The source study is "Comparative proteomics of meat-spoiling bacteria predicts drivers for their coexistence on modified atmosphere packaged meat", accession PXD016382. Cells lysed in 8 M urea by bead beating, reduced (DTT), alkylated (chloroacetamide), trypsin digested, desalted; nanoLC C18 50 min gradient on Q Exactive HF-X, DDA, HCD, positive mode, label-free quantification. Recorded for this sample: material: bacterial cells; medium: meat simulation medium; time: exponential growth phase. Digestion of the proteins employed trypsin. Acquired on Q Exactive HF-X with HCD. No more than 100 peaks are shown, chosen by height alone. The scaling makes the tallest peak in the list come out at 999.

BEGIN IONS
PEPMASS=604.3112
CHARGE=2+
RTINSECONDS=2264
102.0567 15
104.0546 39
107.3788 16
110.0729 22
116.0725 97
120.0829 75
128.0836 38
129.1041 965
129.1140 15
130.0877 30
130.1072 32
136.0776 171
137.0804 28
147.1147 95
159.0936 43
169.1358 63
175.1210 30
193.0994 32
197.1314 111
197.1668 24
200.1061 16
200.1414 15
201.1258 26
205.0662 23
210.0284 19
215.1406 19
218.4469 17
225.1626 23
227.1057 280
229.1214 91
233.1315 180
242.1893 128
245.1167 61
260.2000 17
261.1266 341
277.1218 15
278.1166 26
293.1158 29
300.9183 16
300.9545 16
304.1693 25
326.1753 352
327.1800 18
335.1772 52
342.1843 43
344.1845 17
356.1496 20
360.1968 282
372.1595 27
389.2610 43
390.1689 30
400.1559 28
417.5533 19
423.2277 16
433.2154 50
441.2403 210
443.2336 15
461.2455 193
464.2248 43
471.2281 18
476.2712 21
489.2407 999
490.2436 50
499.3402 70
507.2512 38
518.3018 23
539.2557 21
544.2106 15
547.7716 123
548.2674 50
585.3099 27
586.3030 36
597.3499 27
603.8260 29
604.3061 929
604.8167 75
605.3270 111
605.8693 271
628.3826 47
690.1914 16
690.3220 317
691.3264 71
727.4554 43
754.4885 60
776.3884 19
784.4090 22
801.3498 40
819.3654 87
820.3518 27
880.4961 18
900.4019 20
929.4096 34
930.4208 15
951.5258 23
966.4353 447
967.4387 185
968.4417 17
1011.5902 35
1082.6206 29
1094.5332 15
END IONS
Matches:
1. LKFEPEEGMK (prob. 99%)
PTMs: none; Calculated mass: 1206.5955 Da; Bonds covered: 7 of 9; Observed mass: 1206.608 Da
Marked peaks: 147.1147 (y1+ +K); 335.1772 (y3+ +GM); 464.2248 (y4+ +E); 690.3220 (y6+ +PE); 819.3654 (y7+ +E); 966.4353 (y8+ +F); 1094.5332 (y9+ +K); 547.7716 (y9++); 242.1893 (b2+ +LK); 389.2610 (b3+ +F); 518.3018 (b4+ +E); 129.1041 (y1-H2O+); 130.0877 (y1-NH3+); 261.1266 (y2-NH3+); 801.3498 (y7-H2O+); 539.2557 (y9-NH3++); 225.1626 (b2-NH3+); 597.3499 (b5-H2O+); 356.1496 (internal EPE); 544.2106 (internal PEEGM); 102.0567 (imm. E); 104.0546 (imm. M); 120.0829 (imm. F); 130.1072 (y1-H2O+ isotope); 691.3264 (y6+ isotope); 967.4387 (y8+ isotope); 968.4417 (y8+ 2nd isotope)